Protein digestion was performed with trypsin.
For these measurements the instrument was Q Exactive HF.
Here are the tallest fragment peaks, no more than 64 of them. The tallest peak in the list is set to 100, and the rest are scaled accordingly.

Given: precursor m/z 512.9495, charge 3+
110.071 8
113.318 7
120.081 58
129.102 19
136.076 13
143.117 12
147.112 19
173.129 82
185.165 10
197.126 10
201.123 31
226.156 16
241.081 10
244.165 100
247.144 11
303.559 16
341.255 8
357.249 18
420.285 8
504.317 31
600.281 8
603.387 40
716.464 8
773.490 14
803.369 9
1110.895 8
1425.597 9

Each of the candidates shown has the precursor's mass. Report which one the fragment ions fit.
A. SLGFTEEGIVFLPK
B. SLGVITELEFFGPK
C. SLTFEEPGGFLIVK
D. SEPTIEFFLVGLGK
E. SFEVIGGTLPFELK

A. Matched b and y ions per candidate: 8 for A, 3 for B, 2 for C, 1 for D and 1 for E.

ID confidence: high, 99%
Assigned peaks:
120.081,Imm-F
129.102,y1-H2O
147.112,y1
173.129,a2
201.123,b2
226.156,y2-H2O
244.165,y2
247.144,internal VF
357.249,y3
504.317,y4
603.387,y5
716.464,y6
773.490,y7